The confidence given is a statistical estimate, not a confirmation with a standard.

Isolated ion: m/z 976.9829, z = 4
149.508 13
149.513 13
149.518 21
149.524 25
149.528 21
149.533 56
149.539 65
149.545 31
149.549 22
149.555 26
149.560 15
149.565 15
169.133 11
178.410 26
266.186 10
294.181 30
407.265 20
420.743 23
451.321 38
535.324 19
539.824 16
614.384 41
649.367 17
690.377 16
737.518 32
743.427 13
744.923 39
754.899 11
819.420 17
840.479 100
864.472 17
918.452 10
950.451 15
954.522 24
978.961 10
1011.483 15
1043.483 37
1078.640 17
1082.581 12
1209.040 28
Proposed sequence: [TMTpro]-K[TMTpro]PEDWDEEM[Dioxidation]DGEWEPPVIQNPEYK[TMTpro]
Reliability: tentative
Not ruled out: [TMTpro]-K[TMTpro]PEDWDEEMDGEW[Dioxidation]EPPVIQNPEYK[TMTpro], tentative
Source protein: Calreticulin (CALR, P27797)
Organism: Homo sapiens
Fragment annotation, assuming the first: internal-PPV (294.18), internal-PPVI (407.27), y4(2+) (420.74), y1 (451.32), internal-PPVIQ (535.32), b4(2+) (539.82), y2 (614.38), internal-PPVIQN (649.37), b6(2+) (690.38), b1 (737.52), y3 (743.43), y10(2+) (744.92), b7(2+) (754.90), b8(2+) (819.42), y4 (840.48), y5 (954.52), b4 (1078.64), y6 (1082.58), b14(2+) (1209.04)

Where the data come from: Sample from Homo sapiens. The protein sample was treated with trypsin for digestion. Fragmentation was carried out by HCD, with Orbitrap Fusion Lumos as the instrument.